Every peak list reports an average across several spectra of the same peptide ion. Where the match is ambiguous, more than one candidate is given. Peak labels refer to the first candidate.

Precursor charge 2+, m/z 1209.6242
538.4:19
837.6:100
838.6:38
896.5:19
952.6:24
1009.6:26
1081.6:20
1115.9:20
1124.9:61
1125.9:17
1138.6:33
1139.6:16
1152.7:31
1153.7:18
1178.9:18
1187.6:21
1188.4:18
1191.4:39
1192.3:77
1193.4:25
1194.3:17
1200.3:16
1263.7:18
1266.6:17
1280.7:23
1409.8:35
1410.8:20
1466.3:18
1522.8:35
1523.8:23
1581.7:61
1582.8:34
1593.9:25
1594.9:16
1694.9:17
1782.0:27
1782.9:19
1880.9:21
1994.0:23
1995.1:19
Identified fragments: 837.6 = y(6), 1124.9 = y(19) 2+, 1581.7 = b(15), 838.6 = y(6) isotope, 1409.8 = y(11), 1522.8 = y(12), 1582.8 = b(15) isotope, 1138.6 = b(11), 1152.7 = y(9), 1782.0 = y(15), 1009.6 = b(10), 1593.9 = y(13), 952.6 = y(7), 1280.7 = y(10), 1523.8 = y(12) isotope, 1994.0 = b(18), 1880.9 = b(17), 1410.8 = y(11) isotope, 1081.6 = y(8), 896.5 = b(9), 1995.1 = b(18) isotope, 1782.9 = y(15) isotope, 538.4 = y(4), 1153.7 = y(9) isotope, 1263.7 = y(10)-NH3, 1266.6 = b(12), 1694.9 = y(14), 1139.6 = b(11) isotope, 1594.9 = y(13) isotope
Leading candidate: LGHSELSTALEQAEDWLLHLR - 0.99
Stretches of unproven order: L1-G2, H3-L6, W16-L17, H19-R21

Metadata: The sample was taken from Rattus norvegicus. The peptide ions were fragmented by CID. MS2 resolution: low (0.5 m/z tolerance).